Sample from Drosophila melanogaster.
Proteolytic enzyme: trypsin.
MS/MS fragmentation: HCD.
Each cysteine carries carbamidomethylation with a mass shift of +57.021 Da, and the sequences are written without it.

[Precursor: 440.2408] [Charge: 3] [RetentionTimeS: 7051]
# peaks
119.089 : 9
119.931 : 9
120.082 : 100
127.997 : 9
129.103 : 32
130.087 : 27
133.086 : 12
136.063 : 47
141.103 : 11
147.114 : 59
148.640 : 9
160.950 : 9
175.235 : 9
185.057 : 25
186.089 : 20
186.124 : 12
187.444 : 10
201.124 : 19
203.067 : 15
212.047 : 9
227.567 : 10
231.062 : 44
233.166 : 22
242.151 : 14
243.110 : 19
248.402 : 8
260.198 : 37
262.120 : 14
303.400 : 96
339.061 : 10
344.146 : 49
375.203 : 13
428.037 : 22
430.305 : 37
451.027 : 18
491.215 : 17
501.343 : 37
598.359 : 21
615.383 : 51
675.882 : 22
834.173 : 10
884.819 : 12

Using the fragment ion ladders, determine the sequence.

The precursor sits at m/z 440.2408 with charge 3+, so the neutral mass is 1317.701 Da.

With water plus a proton (19.018) as the starting point, the y ladder from the C-terminus reads:
y1 147.114: +128.096 = K
y2 260.198: +113.084 = L/I
y4 430.305: +170.107 = possibly A + V, or G + L/I
y5 501.343: +71.038 = A
y6 615.383: +114.040 = N
Gap from the last y ion to MH+: 703.32 = a gap (residues unknown)

b ladder as read from the N-terminus, with a proton (1.007) as the base:
b2 231.062: +230.055 = possibly D + D
b3 344.146: +113.084 = L/I
b4 491.215: +147.069 = F

Between the cleavages of b 491.215 and y 615.383, by the precursor mass: 213.12 = possibly G + R, or N + V

What the steps support is {230.055}LF{213.12}NA{170.107}LK; they leave the rest open. L is written for L/I.

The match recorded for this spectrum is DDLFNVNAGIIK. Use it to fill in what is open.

DD weighs 230.054, for the gap of 230.055.
NV weighs 213.111, for the gap of 213.12.
GI weighs 170.106, for the gap of 170.107.
Peptide mass: 1317.693 Da (calculated).

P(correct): 99%
Fragment ions:
  147.114 y1
  260.198 y2
  430.305 y4
  501.343 y5
  615.383 y6
  231.062 b2
  344.146 b3
  491.215 b4
  129.103 y1-H2O
  130.087 y1-NH3
  598.359 y6-NH3
  203.067 a2
  186.089 int(NA)
  242.151 int(AGI)
  243.110 int(NAG)
  262.120 int(FN)
  375.203 int(LFN)
  120.082 imm F